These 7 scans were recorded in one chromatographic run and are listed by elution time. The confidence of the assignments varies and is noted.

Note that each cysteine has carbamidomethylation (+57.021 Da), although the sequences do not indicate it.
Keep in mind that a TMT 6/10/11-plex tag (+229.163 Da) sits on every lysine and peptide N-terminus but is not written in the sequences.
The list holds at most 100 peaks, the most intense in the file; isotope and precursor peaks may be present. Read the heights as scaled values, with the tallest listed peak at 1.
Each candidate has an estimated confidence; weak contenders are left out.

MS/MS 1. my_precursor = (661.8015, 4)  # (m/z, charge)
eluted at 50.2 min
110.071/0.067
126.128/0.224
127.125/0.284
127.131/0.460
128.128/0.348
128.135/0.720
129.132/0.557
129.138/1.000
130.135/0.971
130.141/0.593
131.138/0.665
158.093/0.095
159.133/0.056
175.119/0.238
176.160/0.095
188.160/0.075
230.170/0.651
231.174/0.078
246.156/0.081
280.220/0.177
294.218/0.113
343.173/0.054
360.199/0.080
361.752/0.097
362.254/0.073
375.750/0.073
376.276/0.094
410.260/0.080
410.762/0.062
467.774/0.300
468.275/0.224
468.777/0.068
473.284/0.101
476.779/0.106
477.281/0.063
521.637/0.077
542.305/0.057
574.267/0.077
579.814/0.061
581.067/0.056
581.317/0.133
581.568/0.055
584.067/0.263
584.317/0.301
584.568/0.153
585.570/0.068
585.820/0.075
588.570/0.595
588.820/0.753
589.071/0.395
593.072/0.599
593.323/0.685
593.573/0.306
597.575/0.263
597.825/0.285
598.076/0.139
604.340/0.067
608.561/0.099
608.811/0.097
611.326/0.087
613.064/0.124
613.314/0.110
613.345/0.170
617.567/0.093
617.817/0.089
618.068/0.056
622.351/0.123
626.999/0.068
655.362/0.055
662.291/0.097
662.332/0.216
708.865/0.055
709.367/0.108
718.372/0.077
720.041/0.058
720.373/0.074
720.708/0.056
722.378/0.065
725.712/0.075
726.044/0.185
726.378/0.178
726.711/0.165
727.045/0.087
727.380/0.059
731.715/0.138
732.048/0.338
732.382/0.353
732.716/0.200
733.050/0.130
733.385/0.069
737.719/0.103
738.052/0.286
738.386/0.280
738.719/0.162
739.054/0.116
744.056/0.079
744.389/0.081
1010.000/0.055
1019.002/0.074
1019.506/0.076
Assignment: KYS[+79.9663]DSKNS[+79.9663]CSS[+79.9663]INAR (about even) or KYS[+79.9663]DSKNS[+79.9663]CS[+79.9663]SINAR (less likely) or KYSDS[+79.9663]KNS[+79.9663]CSS[+79.9663]INAR (less likely) or KYS[+79.9663]DS[+79.9663]KNSCSS[+79.9663]INAR (less likely)
Positional isomers that this scan does not fully resolve.
Species: Plasmodium falciparum; Precursor neutral mass: 2643.177 Da
Labelled peaks under the best match:
mz,ion
126.128,reporter
127.125,reporter
127.131,reporter
128.128,reporter
128.135,reporter
129.132,reporter
129.138,reporter
130.135,reporter
130.141,reporter
131.138,reporter
158.093,y(1)-NH3
175.119,y(1)
230.170,intact tag
231.174,intact tag 13C
246.156,y(2)
294.218,b(1)(2+)
343.173,y(3)-NH3
360.199,y(3)
375.750,b(2)(2+)
410.260,b(3)-H3PO4(2+)
410.762,b(3)-H3PO4(2+) 13C
467.774,b(4)-H3PO4(2+)
468.275,b(4)-H3PO4(2+) 13C
468.777,b(4)-H3PO4(2+) 13C2
473.284,y(4)
542.305,y(5)-H3PO4

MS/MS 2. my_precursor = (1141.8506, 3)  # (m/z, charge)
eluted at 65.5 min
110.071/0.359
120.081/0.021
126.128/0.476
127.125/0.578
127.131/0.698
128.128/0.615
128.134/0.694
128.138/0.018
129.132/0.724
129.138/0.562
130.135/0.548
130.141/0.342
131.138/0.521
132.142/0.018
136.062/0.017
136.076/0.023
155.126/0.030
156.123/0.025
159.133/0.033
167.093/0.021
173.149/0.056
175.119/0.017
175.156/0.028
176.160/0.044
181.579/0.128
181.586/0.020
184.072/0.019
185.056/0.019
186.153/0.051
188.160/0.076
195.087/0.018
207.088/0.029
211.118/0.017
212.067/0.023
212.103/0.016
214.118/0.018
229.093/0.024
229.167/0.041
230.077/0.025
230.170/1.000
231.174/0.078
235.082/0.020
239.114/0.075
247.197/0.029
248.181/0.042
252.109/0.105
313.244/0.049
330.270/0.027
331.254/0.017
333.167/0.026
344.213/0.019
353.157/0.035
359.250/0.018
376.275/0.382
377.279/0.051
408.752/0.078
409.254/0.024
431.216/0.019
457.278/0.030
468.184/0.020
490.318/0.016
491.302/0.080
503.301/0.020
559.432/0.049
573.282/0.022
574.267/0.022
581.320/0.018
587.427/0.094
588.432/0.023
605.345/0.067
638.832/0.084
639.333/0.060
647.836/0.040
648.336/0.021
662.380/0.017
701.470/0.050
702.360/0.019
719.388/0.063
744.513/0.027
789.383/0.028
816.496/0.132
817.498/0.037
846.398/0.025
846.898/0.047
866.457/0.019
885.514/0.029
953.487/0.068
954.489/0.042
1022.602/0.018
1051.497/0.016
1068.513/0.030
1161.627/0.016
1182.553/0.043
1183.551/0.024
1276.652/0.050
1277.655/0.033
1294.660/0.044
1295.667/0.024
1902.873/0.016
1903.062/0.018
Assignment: KNDS[+79.9663]FEDANDDTHNVNDSFNNDK at M+1 (more likely than not) or KNDSFEDANDDT[+79.9663]HNVNDSFNNDK at M+1 (less likely)
Positional isomers that this scan does not fully resolve.
Species: Plasmodium falciparum; Precursor neutral mass: 3422.530 Da (M+1 peak)
Labelled peaks under the best match:
mz,ion
110.071,immonium H
120.081,immonium F
126.128,reporter
127.125,reporter
127.131,reporter
128.128,reporter
128.134,reporter
128.138,reporter
129.132,reporter
129.138,reporter
130.135,reporter
130.141,reporter
131.138,reporter
132.142,reporter 13C
230.170,intact tag
231.174,intact tag 13C
353.157,THN internal
359.250,y(1)-NH3
376.275,y(1)
377.279,y(1) 13C
408.752,b(3)(2+)
409.254,b(3)(2+) 13C
468.184,DTHN internal
491.302,y(2)
559.432,a(1)
581.320,b(6)-H3PO4(2+)
587.427,b(1)
588.432,b(1) 13C
605.345,y(3)
638.832,b(7)-H3PO4(2+)
639.333,b(7)-H3PO4(2+) 13C
701.470,b(2)
702.360,y(4)-NH3
719.388,y(4)
816.496,b(3)
817.498,b(3) 13C
846.398,b(11)-H3PO4(2+)
846.898,b(11)-H3PO4(2+) 13C
866.457,y(5)
885.514,b(4)-H3PO4
953.487,y(6)
954.489,y(6) 13C
1051.497,y(7)-NH3
1068.513,y(7)
1161.627,b(6)-H3PO4
1182.553,y(8)
1183.551,y(8) 13C
1276.652,b(7)-H3PO4
1277.655,b(7)-H3PO4 13C

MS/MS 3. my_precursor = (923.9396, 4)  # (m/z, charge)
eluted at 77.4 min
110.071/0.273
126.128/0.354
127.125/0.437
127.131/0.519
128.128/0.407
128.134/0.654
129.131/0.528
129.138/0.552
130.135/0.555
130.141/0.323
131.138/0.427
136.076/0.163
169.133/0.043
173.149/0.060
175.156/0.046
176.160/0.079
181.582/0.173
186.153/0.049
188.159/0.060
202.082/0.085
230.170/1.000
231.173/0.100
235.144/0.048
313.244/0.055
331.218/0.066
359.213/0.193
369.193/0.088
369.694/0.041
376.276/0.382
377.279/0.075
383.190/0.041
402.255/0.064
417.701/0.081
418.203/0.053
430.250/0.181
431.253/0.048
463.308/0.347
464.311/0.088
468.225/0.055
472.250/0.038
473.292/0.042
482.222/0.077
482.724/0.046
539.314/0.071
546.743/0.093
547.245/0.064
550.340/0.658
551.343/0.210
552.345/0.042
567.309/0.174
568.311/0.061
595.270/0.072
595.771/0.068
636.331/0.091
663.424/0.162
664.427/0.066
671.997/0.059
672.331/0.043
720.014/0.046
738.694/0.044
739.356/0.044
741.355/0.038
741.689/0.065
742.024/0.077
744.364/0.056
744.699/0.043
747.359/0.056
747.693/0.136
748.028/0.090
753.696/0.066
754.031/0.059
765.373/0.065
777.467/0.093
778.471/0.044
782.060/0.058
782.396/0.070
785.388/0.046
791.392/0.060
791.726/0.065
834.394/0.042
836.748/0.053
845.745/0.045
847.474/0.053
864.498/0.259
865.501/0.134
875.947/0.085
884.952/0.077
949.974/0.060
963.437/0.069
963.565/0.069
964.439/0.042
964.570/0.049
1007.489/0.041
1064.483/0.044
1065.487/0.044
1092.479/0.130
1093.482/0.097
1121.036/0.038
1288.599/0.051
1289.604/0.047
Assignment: EAHS[+79.9663]ESEEPVHKN[+0.9840]DGS[+79.9663]TLYVSNLSSK (less likely) or EAHS[+79.9663]ESEEPVHKNDGSTLY[+79.9663]VSNLSSK at M+1 (less likely) or EAHS[+79.9663]ESEEPVHKNDGS[+79.9663]TLYVSNLSSK at M+1 (less likely) or EAHS[+79.9663]ESEEPVHKNDGST[+79.9663]LYVSNLSSK at M+1 (less likely)
Precursor neutral mass: 3691.729 Da
Labelled peaks under the best match:
mz,ion
110.071,immonium H
126.128,reporter
127.125,reporter
127.131,reporter
128.128,reporter
128.134,reporter
129.131,reporter
129.138,reporter
130.135,reporter
130.141,reporter
131.138,reporter
136.076,immonium Y
202.082,SN internal
230.170,intact tag
231.173,intact tag 13C
331.218,a(1)
359.213,b(1)
376.276,y(1)
377.279,y(1) 13C
383.190,b(5)-H3PO4(2+)
402.255,a(2)
430.250,b(2)
431.253,b(2) 13C
463.308,y(2)
464.311,y(2) 13C
473.292,KN[+0.9840] internal
539.314,a(3)
550.340,y(3)
551.343,y(3) 13C
552.345,y(3) 13C2
567.309,b(3)
568.311,b(3) 13C
636.331,b(4)-H3PO4
663.424,y(4)
664.427,y(4) 13C
765.373,b(5)-H3PO4
777.467,y(5)
778.471,y(5) 13C
847.474,y(6)-NH3
864.498,y(6)
865.501,y(6) 13C
963.565,y(7)
964.570,y(7) 13C

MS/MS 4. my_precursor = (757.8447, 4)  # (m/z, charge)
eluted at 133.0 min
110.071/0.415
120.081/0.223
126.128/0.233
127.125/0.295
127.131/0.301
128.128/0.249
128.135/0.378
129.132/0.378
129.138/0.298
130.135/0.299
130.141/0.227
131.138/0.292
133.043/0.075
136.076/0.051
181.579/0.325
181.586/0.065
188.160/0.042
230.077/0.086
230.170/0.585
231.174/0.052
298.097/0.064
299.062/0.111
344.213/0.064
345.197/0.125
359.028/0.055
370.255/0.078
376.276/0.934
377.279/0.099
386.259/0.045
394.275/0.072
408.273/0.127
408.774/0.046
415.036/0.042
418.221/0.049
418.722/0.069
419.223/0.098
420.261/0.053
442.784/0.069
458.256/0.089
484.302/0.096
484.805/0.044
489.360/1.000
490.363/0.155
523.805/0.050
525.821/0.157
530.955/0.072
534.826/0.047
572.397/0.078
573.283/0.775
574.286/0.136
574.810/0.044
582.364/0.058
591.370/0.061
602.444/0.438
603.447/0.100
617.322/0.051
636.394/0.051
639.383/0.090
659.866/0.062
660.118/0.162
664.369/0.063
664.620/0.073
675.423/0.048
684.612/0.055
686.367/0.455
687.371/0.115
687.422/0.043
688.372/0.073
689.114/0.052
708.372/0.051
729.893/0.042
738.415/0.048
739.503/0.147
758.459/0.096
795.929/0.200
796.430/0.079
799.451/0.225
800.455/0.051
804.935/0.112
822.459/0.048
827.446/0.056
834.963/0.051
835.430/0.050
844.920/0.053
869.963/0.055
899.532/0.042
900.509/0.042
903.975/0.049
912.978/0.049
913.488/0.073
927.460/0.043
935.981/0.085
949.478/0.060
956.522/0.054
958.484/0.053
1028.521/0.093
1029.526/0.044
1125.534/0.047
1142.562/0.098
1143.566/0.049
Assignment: DLKS[+79.9663]T[+79.9663]T[+79.9663]LNT[+79.9663]DDFCHIIK (almost certain)
Explained intensity: 55%; Species: Plasmodium falciparum; Precursor neutral mass: 3027.350 Da
Labelled peaks:
mz,ion
110.071,immonium H
120.081,immonium F
126.128,reporter
127.125,reporter
127.131,reporter
128.128,reporter
128.135,reporter
129.132,reporter
129.138,reporter
130.135,reporter
130.141,reporter
131.138,reporter
133.043,immonium C(cam)
230.170,intact tag
231.174,intact tag 13C
298.097,CH internal
345.197,b(1)
370.255,y(4)(2+)
376.276,y(1)
377.279,y(1) 13C
408.273,b(3)(2+)
408.774,b(3)(2+) 13C
442.784,b(4)-H3PO4(2+)
489.360,y(2)
490.363,y(2) 13C
523.805,y(6)(2+)
602.444,y(3)
603.447,y(3) 13C
739.503,y(4)
899.532,y(5)

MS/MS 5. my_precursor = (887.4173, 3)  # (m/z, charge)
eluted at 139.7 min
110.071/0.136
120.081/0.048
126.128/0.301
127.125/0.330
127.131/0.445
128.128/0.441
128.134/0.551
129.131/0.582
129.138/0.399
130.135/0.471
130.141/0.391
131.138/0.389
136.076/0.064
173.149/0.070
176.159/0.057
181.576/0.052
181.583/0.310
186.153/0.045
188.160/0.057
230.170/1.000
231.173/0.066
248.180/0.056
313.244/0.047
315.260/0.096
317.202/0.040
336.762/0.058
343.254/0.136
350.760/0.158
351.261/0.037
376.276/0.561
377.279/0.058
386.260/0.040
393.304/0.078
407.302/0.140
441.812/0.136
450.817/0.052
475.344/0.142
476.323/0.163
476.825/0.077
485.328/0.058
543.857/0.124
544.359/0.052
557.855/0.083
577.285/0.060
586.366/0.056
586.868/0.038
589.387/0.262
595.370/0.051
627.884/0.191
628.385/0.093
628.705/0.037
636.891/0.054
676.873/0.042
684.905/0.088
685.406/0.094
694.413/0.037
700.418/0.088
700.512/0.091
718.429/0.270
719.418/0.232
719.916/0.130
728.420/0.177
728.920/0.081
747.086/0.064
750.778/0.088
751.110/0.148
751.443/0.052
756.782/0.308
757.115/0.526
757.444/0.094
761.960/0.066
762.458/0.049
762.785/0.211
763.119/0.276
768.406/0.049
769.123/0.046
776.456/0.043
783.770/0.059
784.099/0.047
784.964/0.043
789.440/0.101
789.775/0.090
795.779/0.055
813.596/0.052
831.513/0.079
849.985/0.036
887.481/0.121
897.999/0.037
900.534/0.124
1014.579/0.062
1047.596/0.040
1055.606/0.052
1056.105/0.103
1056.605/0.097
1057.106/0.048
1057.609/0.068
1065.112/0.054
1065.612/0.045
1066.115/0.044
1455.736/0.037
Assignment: IKLS[+79.9663]SY[+79.9663]GT[+79.9663]NS[+79.9663]IENVK (about even) or IKLSS[+79.9663]Y[+79.9663]GT[+79.9663]NS[+79.9663]IENVK (about even) or IKLS[+79.9663]S[+79.9663]Y[+79.9663]GTNS[+79.9663]IENVK (less likely) or IKLS[+79.9663]S[+79.9663]YGT[+79.9663]NS[+79.9663]IENVK (less likely)
Positional isomers that this scan does not fully resolve.
Species: Plasmodium falciparum; Precursor neutral mass: 2659.230 Da
Labelled peaks under the best match:
mz,ion
126.128,reporter
127.125,reporter
127.131,reporter
128.128,reporter
128.134,reporter
129.131,reporter
129.138,reporter
130.135,reporter
130.141,reporter
131.138,reporter
136.076,immonium Y
230.170,intact tag
231.173,intact tag 13C
315.260,a(1)
343.254,b(1)
350.760,b(2)(2+)
351.261,b(2)(2+) 13C
376.276,y(1)
377.279,y(1) 13C
407.302,b(3)(2+)
441.812,b(4)-H3PO4(2+)
475.344,y(2)
485.328,b(5)-H3PO4(2+)
589.387,y(3)
700.418,y(4)-H2O
700.512,b(2)
718.429,y(4)
813.596,b(3)
831.513,y(5)
900.534,y(6)-H3PO4
1014.579,y(7)-H3PO4

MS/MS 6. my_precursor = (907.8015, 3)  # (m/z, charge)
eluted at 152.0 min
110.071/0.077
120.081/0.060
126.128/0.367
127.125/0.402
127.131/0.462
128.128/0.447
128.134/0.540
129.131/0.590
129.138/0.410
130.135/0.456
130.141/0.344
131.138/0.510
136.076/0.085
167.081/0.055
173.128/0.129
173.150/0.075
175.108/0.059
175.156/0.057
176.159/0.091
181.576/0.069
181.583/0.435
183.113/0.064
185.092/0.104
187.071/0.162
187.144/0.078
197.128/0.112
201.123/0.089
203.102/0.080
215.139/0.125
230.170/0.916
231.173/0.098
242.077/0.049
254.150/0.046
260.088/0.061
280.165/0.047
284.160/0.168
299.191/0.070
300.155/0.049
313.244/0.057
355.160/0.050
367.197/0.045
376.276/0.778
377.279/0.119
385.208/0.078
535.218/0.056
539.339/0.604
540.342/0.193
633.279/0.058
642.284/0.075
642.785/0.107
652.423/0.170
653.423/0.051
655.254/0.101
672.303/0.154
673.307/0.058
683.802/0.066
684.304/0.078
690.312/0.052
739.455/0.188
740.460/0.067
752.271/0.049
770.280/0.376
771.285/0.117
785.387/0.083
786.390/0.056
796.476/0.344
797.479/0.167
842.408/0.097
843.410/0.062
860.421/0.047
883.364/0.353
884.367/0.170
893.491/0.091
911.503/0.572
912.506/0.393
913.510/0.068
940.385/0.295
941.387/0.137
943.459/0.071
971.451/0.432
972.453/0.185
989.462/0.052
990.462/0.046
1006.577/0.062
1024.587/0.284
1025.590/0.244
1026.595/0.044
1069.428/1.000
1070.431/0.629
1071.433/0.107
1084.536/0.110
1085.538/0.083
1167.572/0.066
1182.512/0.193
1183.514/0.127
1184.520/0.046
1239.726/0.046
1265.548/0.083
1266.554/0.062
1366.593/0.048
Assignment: S[+79.9663]EEDLGEITTVTLLN[+0.9840]GSIYK (highly likely)
Explained intensity: 88%; Species: Plasmodium falciparum; Precursor neutral mass: 2720.383 Da
Labelled peaks:
mz,ion
126.128,reporter
127.125,reporter
127.131,reporter
128.128,reporter
128.134,reporter
129.131,reporter
129.138,reporter
130.135,reporter
130.141,reporter
131.138,reporter
136.076,immonium Y
173.128,TV-CO internal
175.108,TT-CO internal
183.113,TV-H2O internal
185.092,TT-H2O internal
187.071,GE internal
187.144,IT-CO internal
197.128,IT-H2O internal
201.123,TV internal
203.102,TT internal
215.139,IT internal
230.170,intact tag
231.173,intact tag 13C
242.077,N[+0.9840]GS-H2O internal
260.088,N[+0.9840]GS internal
300.155,LGE internal
376.276,y(1)
377.279,y(1) 13C
539.339,y(2)
540.342,y(2) 13C
652.423,y(3)
653.423,y(3) 13C
655.254,b(3)
672.303,b(4)-H3PO4
673.307,b(4)-H3PO4 13C
739.455,y(4)
740.460,y(4) 13C
752.271,b(4)-H2O
770.280,b(4)
771.285,b(4) 13C
785.387,b(5)-H3PO4
786.390,b(5)-H3PO4 13C
796.476,y(5)
797.479,y(5) 13C
842.408,b(6)-H3PO4
843.410,b(6)-H3PO4 13C
883.364,b(5)
884.367,b(5) 13C
893.491,y(6)-H2O
911.503,y(6)
912.506,y(6) 13C
913.510,y(6) 13C2
940.385,b(6)
941.387,b(6) 13C
971.451,b(7)-H3PO4
972.453,b(7)-H3PO4 13C
1006.577,y(7)-H2O
1024.587,y(7)
1025.590,y(7) 13C
1026.595,y(7) 13C2
1069.428,b(7)
1070.431,b(7) 13C
1071.433,b(7) 13C2
1084.536,b(8)-H3PO4
1085.538,b(8)-H3PO4 13C
1182.512,b(8)
1183.514,b(8) 13C
1184.520,b(8) 13C2
1265.548,b(9)-H2O
1266.554,b(9)-H2O 13C
1366.593,b(10)-H2O

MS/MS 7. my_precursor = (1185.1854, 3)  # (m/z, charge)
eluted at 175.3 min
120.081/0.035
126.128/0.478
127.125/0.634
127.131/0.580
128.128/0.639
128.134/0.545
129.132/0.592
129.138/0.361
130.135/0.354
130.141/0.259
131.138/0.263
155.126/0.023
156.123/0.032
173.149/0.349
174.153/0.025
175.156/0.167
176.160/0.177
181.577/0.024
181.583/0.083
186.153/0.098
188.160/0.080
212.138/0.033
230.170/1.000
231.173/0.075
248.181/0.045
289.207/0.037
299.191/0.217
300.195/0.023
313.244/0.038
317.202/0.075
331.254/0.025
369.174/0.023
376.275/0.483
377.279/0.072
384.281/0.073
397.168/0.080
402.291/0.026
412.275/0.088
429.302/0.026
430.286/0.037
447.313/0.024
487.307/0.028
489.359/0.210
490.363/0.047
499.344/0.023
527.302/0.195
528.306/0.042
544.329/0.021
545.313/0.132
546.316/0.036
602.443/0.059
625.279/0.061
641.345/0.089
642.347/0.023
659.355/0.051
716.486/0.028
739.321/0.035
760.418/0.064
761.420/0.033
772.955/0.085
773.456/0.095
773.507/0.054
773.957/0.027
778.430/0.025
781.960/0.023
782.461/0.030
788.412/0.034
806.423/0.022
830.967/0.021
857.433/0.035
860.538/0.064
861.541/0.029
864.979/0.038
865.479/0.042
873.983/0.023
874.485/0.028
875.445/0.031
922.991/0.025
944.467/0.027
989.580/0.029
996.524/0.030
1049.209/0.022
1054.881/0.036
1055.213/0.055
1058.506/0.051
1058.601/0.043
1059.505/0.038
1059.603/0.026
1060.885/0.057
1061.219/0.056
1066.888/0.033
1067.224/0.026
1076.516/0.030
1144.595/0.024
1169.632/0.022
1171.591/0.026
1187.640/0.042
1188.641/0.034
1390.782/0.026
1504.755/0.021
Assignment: S[+79.9663]LDNFSS[+79.9663]NLFDS[+79.9663]DKES[+79.9663]ESGNIIK (less likely) or S[+79.9663]LDNFS[+79.9663]S[+79.9663]NLFDSDKES[+79.9663]ESGNIIK (less likely) or SLDNFS[+79.9663]S[+79.9663]NLFDS[+79.9663]DKES[+79.9663]ESGNIIK (less likely)
Positional isomers that this scan does not fully resolve.
Species: Plasmodium falciparum; Precursor neutral mass: 3552.534 Da
Labelled peaks under the best match:
mz,ion
120.081,immonium F
126.128,reporter
127.125,reporter
127.131,reporter
128.128,reporter
128.134,reporter
129.132,reporter
129.138,reporter
130.135,reporter
130.141,reporter
131.138,reporter
230.170,intact tag
231.173,intact tag 13C
369.174,a(1)
376.275,y(1)
377.279,y(1) 13C
397.168,b(1)
412.275,b(2)-H3PO4
489.359,y(2)
490.363,y(2) 13C
527.302,b(3)-H3PO4
528.306,b(3)-H3PO4 13C
602.443,y(3)
625.279,b(3)
641.345,b(4)-H3PO4
642.347,b(4)-H3PO4 13C
716.486,y(4)
739.321,b(4)
772.955,y(10)-H3PO4(2+)
773.456,y(10)-H3PO4(2+) 13C
773.507,y(5)
773.957,y(10)-H3PO4(2+) 13C2
788.412,b(5)-H3PO4
860.538,y(6)
861.541,y(6) 13C
875.445,b(6)-H3PO4
989.580,y(7)
1058.601,y(8)-H3PO4
1059.603,y(8)-H3PO4 13C
1187.640,y(9)-H3PO4
1188.641,y(9)-H3PO4 13C

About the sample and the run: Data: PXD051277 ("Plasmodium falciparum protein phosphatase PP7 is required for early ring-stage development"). Taxon: Plasmodium falciparum 3D7. Saponin-lysed schizont pellets, urea lysis, LysC/trypsin digestion, TMT10plex labelling and pooling, SMOAC (TiO2 then Fe-NTA) phosphopeptide enrichment, basic reversed-phase fractionation; Orbitrap Eclipse with HCD MS2 or SPS-MS3 acquisition. The sample: strain: 3D7 DiCre PP7-HA:loxP; material: schizonts (saponin-lysed parasite pellet); medium: RPMI 1640 with Albumax II in human erythrocytes; extract: SMOAC phosphopeptide enrichment, basic reversed-phase fractionation; tmt channels: vehicle (DMSO) vs rapamycin-induced PP7 disruption, 5 each; fraction: fraction 4. enzyme=trypsin. The peptide ions were fragmented by HCD; the mass spectrometer was Orbitrap Eclipse.